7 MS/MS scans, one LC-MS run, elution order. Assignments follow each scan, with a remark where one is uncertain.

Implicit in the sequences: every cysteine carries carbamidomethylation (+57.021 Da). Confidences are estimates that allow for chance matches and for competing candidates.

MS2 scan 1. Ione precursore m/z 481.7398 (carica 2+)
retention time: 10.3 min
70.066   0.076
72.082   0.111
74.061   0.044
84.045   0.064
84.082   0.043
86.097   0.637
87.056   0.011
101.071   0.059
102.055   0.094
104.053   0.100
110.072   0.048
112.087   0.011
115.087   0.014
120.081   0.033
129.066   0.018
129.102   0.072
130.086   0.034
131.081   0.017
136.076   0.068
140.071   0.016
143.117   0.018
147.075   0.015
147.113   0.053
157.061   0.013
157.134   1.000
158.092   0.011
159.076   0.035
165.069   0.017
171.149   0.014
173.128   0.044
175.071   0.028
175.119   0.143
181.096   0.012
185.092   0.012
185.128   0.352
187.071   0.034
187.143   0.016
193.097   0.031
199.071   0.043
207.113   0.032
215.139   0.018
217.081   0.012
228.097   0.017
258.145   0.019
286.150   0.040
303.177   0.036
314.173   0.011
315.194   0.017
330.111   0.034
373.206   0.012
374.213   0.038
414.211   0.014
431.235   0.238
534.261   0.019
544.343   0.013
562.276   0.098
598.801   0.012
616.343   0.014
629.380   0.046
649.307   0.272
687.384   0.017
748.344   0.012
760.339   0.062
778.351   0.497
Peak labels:
| m/z | ion |
|---|---|
| 84.045 | E-H2O immonium |
| 86.097 | L/I immonium |
| 101.071 | Q immonium |
| 102.055 | E immonium |
| 104.053 | M immonium |
| 112.087 | R-NH3 immonium |
| 129.066 | internal-GA |
| 157.134 | a2 |
| 158.092 | y1-NH3 |
| 175.119 | y1 |
| 185.128 | b2 |
| 199.071 | internal-ES-H2O |
| 217.081 | internal-ES |
| 286.150 | y2-NH3 |
| 303.177 | y2 |
| 314.173 | b3 |
| 374.213 | y3 |
| 414.211 | y4-NH3 |
| 431.235 | y4 |
| 562.276 | y5 |
| 649.307 | y6 |
| 760.339 | y7-H2O |
| 778.351 | y7 |
First choice: AIESMGAQR [very strong, 99%]

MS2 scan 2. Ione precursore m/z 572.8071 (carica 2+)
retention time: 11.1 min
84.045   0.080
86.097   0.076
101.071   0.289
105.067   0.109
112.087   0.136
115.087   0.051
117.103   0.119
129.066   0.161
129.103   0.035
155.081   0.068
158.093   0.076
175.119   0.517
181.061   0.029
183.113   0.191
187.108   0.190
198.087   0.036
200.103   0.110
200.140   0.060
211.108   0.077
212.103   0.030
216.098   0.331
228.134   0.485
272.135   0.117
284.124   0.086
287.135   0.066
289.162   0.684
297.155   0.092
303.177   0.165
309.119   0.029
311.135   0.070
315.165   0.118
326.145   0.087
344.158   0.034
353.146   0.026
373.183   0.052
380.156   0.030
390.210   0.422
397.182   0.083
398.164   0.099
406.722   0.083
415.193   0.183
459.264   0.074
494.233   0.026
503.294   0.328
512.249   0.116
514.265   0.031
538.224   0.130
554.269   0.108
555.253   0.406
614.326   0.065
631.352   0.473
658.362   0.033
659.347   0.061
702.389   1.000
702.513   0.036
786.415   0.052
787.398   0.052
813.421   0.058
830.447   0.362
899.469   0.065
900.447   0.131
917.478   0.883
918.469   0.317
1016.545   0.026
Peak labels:
| m/z | ion |
|---|---|
| 84.045 | Q-NH3 immonium |
| 101.071 | a2 |
| 112.087 | R-NH3 immonium |
| 129.066 | b2 |
| 158.093 | y1-NH3 |
| 175.119 | y1 |
| 200.140 | a3 |
| 228.134 | b3 |
| 287.135 | internal-SAQ |
| 297.155 | b4-H2O |
| 315.165 | b4 |
| 344.158 | y3-NH3 |
| 406.722 | y8-H2O++ |
| 415.193 | y4-NH3 |
| 514.265 | b6 |
| 614.326 | y6-NH3 |
| 631.352 | y6 |
| 813.421 | y8-NH3 |
| 830.447 | y8 |
| 899.469 | b10 |
| 900.447 | y9-NH3 |
| 917.478 | y9 |
| 1016.545 | y10 |
First choice: GAVSAQAKADAR [moderate, 75%] / none of these [very weak, 25%]

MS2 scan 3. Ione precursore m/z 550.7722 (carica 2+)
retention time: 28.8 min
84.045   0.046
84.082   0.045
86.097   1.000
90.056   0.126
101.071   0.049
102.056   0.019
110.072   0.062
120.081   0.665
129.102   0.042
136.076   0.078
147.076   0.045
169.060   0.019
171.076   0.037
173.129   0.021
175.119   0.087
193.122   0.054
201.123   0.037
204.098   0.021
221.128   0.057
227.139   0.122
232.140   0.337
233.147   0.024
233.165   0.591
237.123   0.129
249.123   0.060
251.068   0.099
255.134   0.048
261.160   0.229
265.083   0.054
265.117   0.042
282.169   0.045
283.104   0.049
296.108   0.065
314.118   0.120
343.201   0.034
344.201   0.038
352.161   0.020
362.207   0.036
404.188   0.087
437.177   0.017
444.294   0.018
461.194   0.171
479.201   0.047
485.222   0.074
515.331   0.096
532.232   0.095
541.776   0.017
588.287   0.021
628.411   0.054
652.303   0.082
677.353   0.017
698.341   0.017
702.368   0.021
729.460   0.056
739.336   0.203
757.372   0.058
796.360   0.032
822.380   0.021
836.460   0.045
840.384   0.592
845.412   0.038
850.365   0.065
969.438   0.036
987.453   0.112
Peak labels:
| m/z | ion |
|---|---|
| 86.097 | L/I immonium |
| 120.081 | F immonium |
| 175.119 | y1 |
| 221.128 | internal-FT-CO |
| 232.140 | y2 |
| 233.165 | a2 |
| 249.123 | internal-FT |
| 261.160 | b2 |
| 362.207 | b3 |
| 404.188 | y4 |
| 485.222 | y9-H2O++ |
| 652.303 | y6 |
| 739.336 | y7 |
| 822.380 | y8-H2O |
| 840.384 | y8 |
| 969.438 | y9-H2O |
| 987.453 | y9 |
First choice: IFTSTFGDGR [very strong, 99%]
Likely co-fragmented peptide: EGNATIAGVIR [z=2] - y4 444.294, y5 515.331, y6 628.411, y7 729.460

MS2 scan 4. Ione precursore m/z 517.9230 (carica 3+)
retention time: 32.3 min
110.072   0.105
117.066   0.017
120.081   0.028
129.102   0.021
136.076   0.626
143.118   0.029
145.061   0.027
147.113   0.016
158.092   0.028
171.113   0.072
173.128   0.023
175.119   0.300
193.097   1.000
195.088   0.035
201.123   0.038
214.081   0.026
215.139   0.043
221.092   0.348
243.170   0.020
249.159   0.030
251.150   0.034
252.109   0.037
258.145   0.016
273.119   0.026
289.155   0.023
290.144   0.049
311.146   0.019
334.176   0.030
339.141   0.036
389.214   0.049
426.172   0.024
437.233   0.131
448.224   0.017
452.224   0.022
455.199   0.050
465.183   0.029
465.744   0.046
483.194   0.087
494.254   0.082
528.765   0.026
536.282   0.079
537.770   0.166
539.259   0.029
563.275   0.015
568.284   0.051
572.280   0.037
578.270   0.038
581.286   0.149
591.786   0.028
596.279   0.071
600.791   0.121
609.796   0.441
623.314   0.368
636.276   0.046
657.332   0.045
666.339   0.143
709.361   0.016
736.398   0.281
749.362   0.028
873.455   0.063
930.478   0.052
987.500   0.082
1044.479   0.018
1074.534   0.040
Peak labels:
| m/z | ion |
|---|---|
| 110.072 | H immonium |
| 117.066 | internal-GS-CO |
| 120.081 | F immonium |
| 136.076 | Y immonium |
| 143.118 | internal-LG-CO |
| 145.061 | internal-GS |
| 158.092 | y1-NH3 |
| 171.113 | internal-LG |
| 173.128 | internal-LS-CO |
| 175.119 | y1 |
| 193.097 | a2 |
| 195.088 | internal-GH |
| 201.123 | internal-LS |
| 221.092 | b2 |
| 251.150 | internal-HL |
| 252.109 | internal-GGH |
| 258.145 | internal-LGS |
| 273.119 | y2-NH3 |
| 290.144 | y2 |
| 334.176 | b3 |
| 339.141 | internal-SGGH |
| 389.214 | y3 |
| 437.233 | y7++ |
| 465.744 | y8++ |
| 494.254 | y9++ |
| 528.765 | y10-H2O++ |
| 536.282 | y4 |
| 537.770 | y10++ |
| 572.280 | y11-H2O++ |
| 581.286 | y11++ |
| 600.791 | y12-H2O++ |
| 609.796 | y12++ |
| 623.314 | y5 |
| 657.332 | y13-H2O++ |
| 666.339 | y13++ |
| 736.398 | y6 |
| 873.455 | y7 |
| 930.478 | y8 |
| 987.500 | y9 |
| 1074.534 | y10 |
First choice: GYLGSSGGHLSFVDR [very strong, 99%]

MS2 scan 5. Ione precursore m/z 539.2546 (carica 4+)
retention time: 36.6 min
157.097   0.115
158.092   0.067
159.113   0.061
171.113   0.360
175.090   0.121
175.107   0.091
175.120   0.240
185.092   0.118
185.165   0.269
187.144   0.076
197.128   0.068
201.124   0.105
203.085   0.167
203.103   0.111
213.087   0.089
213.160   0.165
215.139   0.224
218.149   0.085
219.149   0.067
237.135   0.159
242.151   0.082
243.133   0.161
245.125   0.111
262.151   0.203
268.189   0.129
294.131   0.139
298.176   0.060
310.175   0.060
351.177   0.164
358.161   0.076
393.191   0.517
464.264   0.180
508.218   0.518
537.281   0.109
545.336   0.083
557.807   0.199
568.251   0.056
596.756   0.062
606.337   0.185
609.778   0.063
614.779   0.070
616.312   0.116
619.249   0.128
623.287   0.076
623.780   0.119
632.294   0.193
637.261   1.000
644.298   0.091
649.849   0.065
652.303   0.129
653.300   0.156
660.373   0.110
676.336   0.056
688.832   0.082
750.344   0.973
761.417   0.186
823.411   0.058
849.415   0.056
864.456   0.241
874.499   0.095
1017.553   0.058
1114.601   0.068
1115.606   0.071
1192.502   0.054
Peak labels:
| m/z | ion |
|---|---|
| 158.092 | y1-NH3 |
| 171.113 | b2 |
| 175.120 | y1 |
| 185.165 | internal-VI-CO |
| 213.160 | internal-VI |
| 215.139 | internal-IE-CO |
| 242.151 | b3 |
| 243.133 | internal-IE |
| 245.125 | y2-NH3 |
| 262.151 | y2 |
| 358.161 | internal-IED |
| 393.191 | y3 |
| 508.218 | y4 |
| 609.778 | b11++ |
| 619.249 | y5-H2O |
| 637.261 | y5 |
| 644.298 | b12-H2O++ |
| 653.300 | b12++ |
| 750.344 | y6 |
| 849.415 | y7 |
First choice: LGASYTHKDMNSVIEDMSR [very strong, 99%]

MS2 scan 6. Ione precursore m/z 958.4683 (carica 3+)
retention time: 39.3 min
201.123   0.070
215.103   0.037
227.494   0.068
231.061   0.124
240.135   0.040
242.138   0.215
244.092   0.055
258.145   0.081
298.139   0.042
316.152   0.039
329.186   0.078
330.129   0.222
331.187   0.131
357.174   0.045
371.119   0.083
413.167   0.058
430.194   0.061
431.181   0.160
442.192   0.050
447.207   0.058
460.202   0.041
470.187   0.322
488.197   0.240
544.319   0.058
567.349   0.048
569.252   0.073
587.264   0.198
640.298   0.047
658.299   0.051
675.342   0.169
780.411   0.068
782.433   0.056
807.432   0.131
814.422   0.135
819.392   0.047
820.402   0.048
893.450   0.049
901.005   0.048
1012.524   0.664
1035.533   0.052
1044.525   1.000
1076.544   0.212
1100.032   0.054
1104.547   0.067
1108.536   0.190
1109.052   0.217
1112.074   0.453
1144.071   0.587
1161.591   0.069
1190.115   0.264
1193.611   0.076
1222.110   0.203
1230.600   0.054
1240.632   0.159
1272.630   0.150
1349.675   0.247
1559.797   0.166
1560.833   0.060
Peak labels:
| m/z | ion |
|---|---|
| 201.123 | internal-VT |
| 215.103 | internal-DV |
| 231.061 | b2 |
| 240.135 | internal-VTG-H2O |
| 258.145 | internal-VTG |
| 330.129 | b3 |
| 413.167 | b4-H2O |
| 431.181 | b4 |
| 460.202 | a5 |
| 470.187 | b5-H2O |
| 488.197 | b5 |
| 569.252 | b6-H2O |
| 587.264 | b6 |
| 640.298 | b7-H2O |
| 658.299 | b7 |
| 814.422 | y14++ |
| 1012.524 | y18-CH4SO++ |
| 1035.533 | y18-H2O++ |
| 1044.525 | y18++ |
| 1100.032 | y19-NH3++ |
| 1108.536 | y19++ |
| 1112.074 | y20-CH4SO++ |
| 1144.071 | y20++ |
| 1190.115 | y22-CH4SO++ |
| 1193.611 | y21++ |
| 1222.110 | y22++ |
| 1240.632 | y23-CH4SO++ |
| 1272.630 | y23++ |
First choice: DDVTGVAQPSFERPHALGFNTM(+15.99)LQAR [strong, 90%]

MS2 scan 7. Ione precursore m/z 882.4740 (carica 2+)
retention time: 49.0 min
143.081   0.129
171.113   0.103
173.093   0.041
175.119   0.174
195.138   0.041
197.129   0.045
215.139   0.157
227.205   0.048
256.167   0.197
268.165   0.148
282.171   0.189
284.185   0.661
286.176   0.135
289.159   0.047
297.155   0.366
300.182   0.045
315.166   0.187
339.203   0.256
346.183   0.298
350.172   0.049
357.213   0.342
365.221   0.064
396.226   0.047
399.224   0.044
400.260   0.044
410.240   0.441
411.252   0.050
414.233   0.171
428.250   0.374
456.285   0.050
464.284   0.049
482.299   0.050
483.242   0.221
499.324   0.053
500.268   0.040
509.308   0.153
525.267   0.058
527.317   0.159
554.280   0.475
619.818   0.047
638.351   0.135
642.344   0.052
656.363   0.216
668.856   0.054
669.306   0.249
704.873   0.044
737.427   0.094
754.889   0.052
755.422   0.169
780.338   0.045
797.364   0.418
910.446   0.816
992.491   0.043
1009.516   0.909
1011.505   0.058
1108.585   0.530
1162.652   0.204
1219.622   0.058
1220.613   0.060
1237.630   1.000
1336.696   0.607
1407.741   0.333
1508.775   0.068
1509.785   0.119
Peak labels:
| m/z | ion |
|---|---|
| 143.081 | b2 |
| 171.113 | internal-AV |
| 173.093 | internal-TA |
| 175.119 | y1 |
| 197.129 | internal-LT-H2O |
| 215.139 | internal-LT |
| 256.167 | b3 |
| 268.165 | internal-ALT-H2O |
| 286.176 | internal-ALT |
| 289.159 | y2 |
| 339.203 | b4-H2O |
| 346.183 | y3 |
| 357.213 | b4 |
| 399.224 | internal-AVEV |
| 410.240 | b5-H2O |
| 428.250 | b5 |
| 483.242 | y4 |
| 499.324 | a6 |
| 509.308 | b6-H2O |
| 527.317 | b6 |
| 554.280 | y5 |
| 638.351 | b7-H2O |
| 656.363 | b7 |
| 668.856 | y12++ |
| 669.306 | y6 |
| 737.427 | b8-H2O |
| 754.889 | y14++ |
| 755.422 | b8 |
| 780.338 | y7-NH3 |
| 797.364 | y7 |
| 910.446 | y8 |
| 992.491 | y9-NH3 |
| 1009.516 | y9 |
| 1108.585 | y10 |
| 1219.622 | y11-H2O |
| 1220.613 | y11-NH3 |
| 1237.630 | y11 |
| 1336.696 | y12 |
| 1407.741 | y13 |
| 1508.775 | y14 |
| 1509.785 | y14 13C |
First choice: AALTAVEVVLQDAHGNR [very strong, 99%]

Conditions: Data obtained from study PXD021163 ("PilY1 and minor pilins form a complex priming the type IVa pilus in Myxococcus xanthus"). The sample material stems from Myxococcus xanthus DK 1622. The sample: strain: DK1622 derivative. Proteins were subjected to digestion with trypsin. MS/MS acquired on Q Exactive.